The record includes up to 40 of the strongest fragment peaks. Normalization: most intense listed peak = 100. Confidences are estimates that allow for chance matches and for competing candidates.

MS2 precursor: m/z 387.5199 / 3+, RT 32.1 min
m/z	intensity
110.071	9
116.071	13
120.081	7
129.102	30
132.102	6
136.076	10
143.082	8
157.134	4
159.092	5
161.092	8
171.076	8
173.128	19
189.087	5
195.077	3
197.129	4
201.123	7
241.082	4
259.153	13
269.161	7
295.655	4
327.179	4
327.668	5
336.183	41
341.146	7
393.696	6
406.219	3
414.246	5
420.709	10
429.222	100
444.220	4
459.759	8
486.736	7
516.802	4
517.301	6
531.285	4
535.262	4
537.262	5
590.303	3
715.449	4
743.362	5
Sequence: STDPQDRRW 99%
Modified residues: none; Elemental formula: C48H73N17O17; Calculated monoisotopic mass: 1159.5370 Da; Cleavages seen: 4 of 8; Source protein: Tensin-2 (TNS2, Q63HR2); Position in protein: 1347-1355; Observed mass: 1159.538 Da; Order taken from the database: P4-D6, R7-W9
Ions assigned:
429.222: y6++
259.153: y3++
420.709: y6-NH3++
171.076: b2-H2O+
161.092: a2+
486.736: y7++
341.146: internal DPQ
517.301: y3+
743.362: y5-NH3+
189.087: b2+
537.262: y8++
159.092: imm(W)

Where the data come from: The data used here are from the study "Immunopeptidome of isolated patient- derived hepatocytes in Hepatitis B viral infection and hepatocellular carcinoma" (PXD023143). The sample was obtained from Homo sapiens. Conditions of this sample: extract: HLA-I bound peptides (immunoprecipitation). Measurement was carried out with no protease digestion. Measured on Orbitrap Fusion Lumos (HCD).